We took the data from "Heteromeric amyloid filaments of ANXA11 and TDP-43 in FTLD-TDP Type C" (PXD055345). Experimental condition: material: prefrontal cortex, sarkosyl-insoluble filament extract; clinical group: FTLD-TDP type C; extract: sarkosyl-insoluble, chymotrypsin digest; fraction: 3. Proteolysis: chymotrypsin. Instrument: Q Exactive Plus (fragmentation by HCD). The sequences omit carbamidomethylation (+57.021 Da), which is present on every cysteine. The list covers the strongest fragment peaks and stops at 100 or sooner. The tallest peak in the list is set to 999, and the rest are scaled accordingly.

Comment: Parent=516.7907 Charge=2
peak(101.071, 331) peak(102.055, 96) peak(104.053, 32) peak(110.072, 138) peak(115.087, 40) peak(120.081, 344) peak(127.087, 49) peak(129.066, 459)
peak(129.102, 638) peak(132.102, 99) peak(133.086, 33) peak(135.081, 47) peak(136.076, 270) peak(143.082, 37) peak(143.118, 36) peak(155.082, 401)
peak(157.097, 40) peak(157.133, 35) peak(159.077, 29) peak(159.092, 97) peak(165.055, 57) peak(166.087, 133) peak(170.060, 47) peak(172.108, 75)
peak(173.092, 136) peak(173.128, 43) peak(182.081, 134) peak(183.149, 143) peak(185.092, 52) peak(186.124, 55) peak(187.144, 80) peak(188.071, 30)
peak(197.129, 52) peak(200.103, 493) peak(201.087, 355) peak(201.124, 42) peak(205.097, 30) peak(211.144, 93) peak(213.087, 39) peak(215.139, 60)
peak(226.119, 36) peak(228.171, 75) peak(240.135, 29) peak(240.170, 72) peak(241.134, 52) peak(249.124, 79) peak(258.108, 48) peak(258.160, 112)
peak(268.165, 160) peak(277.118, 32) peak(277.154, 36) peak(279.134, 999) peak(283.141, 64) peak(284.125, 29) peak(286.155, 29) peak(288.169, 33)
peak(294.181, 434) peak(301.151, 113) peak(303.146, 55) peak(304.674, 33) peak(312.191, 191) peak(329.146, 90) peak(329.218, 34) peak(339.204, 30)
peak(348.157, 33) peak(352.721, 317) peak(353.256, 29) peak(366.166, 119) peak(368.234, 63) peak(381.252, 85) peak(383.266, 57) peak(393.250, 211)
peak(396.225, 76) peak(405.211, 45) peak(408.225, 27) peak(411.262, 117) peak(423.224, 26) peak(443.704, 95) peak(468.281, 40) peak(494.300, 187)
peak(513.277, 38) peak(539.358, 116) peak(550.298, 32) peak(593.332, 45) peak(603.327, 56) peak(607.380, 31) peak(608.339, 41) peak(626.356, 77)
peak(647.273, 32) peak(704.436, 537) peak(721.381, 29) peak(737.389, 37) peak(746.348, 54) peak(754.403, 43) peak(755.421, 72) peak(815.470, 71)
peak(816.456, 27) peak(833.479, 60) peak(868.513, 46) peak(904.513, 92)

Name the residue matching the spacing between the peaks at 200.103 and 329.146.
Difference 129.043, in line with glutamate (E) (residue mass 129.043).

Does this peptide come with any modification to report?
No modifications to list.

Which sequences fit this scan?
1. GAAEPITVKF [confident, 99%]

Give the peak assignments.
101.071 a2 | 102.055 immonium E | 120.081 immonium F | 129.066 b2 | 166.087 y1 | 172.108 a3 | 200.103 b3 | 277.154 y2-NH3 | 294.181 y2 | 301.151 a4 | 312.191 int PIT | 329.146 b4 | 329.218 int TVK | 352.721 y6++ | 393.250 y3 | 411.262 int PITV | 494.300 y4 | 539.358 int PITVK | 607.380 y5 | 704.436 y6 | 815.470 y7-H2O | 816.456 y7-NH3 | 833.479 y7 | 904.513 y8

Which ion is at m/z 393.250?
Peak m/z 393.250 -> y3: the last 3 residues (VKF), charge 1+.

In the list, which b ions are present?
b2, b3 and b4.

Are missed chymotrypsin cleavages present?
It has none.